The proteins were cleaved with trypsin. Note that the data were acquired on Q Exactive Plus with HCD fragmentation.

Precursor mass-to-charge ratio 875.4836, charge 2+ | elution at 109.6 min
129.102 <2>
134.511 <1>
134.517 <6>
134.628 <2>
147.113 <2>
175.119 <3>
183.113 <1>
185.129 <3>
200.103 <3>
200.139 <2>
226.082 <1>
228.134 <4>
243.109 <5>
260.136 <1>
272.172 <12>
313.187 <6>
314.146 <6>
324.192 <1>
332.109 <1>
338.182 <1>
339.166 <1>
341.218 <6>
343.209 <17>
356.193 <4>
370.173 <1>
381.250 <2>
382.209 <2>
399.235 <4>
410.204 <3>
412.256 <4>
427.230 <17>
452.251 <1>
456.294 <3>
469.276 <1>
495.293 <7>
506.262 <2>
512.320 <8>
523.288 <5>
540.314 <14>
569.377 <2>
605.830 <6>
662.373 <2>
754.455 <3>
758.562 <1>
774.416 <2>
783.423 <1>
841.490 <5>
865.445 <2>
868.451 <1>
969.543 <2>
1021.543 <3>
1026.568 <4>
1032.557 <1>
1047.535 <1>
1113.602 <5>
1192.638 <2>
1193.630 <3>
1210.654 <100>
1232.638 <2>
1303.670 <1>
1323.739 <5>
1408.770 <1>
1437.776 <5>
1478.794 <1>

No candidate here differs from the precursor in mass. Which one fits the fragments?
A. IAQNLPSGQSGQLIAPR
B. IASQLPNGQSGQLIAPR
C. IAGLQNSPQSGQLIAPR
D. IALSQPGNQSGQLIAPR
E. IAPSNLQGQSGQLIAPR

Candidate A: IAQNLPSGQSGQLIAPR.

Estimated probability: 0.99
Explained peaks: 175.12 y1; 185.13 b2; 200.10 internal AQ; 200.14 internal NL-CO; 228.13 internal NL; 243.11 internal QN; 272.17 y2; 313.19 b3; 314.15 internal AQN; 343.21 y3; 356.19 internal QNL; 370.17 internal PSGQ; 399.24 a4; 410.20 b4-NH3; 412.26 internal GQLI; 427.23 b4; 456.29 y4; 512.32 a5; 523.29 b5-NH3; 540.31 b5; 569.38 y5; 605.83 y12++; 662.37 y13++; 754.46 y7; 774.42 y15-H2O++; 783.42 y15++; 841.49 y8; 969.54 y9; 1026.57 y10; 1113.60 y11; 1192.64 y12-H2O; 1193.63 y12-NH3; 1210.65 y12; 1323.74 y13; 1437.78 y14; 1478.79 b15